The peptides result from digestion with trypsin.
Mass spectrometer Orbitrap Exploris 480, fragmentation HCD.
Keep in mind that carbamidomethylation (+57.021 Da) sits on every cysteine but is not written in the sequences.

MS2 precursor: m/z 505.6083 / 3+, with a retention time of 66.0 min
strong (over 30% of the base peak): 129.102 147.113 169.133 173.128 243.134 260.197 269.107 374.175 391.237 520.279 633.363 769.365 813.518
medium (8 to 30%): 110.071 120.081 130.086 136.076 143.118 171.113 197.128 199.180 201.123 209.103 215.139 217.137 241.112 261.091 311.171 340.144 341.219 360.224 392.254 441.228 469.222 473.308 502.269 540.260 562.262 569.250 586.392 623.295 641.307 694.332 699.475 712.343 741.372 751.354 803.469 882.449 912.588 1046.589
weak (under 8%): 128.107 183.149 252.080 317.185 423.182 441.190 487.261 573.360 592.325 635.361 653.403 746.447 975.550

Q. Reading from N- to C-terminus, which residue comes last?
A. Lysine [K].

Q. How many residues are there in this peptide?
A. 14 residues.

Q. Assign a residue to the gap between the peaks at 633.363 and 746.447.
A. The peaks are 113.084 apart, matching leucine or isoleucine (L/I) with residue mass 113.084.

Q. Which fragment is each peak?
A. 147.11 y1+ +K, 260.20 y2+ +I, 391.24 y3+ +M, 520.28 y4+ +E, 633.36 y5+ +L, 317.19 y5++, 746.45 y6+ +I, 803.47 y7+ +G, 975.55 y9+ +TA, 1046.59 y10+ +A, 592.33 y11++ +H, 201.12 b2+ +SI, 469.22 b4+ +MH, 540.26 b5+ +A, 641.31 b6+ +T, 712.34 b7+ +A, 769.37 b8+ +G, 882.45 b9+ +I, 129.10 y1-H2O+, 130.09 y1-NH3+, 502.27 y4-H2O+, 623.30 b6-H2O+, 694.33 b7-H2O+, 751.35 b8-H2O+, 173.13 a2+, 441.23 a4+, 741.37 a8+, 143.12 internal-GI-CO, 171.11 internal-GI, 209.10 internal-HA, 215.14 internal-LE-CO, 241.11 internal-MH-CO, 243.13 internal-LE, 261.09 internal-EM, 269.11 internal-MH, 340.14 internal-MHA, 374.18 internal-LEM, 441.19 internal-MHAT, 487.26 internal-ILEM, 110.07 Imm-H

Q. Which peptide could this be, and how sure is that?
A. SIMHATAGILEMIK
Confidence: confident

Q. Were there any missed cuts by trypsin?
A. No missed sites.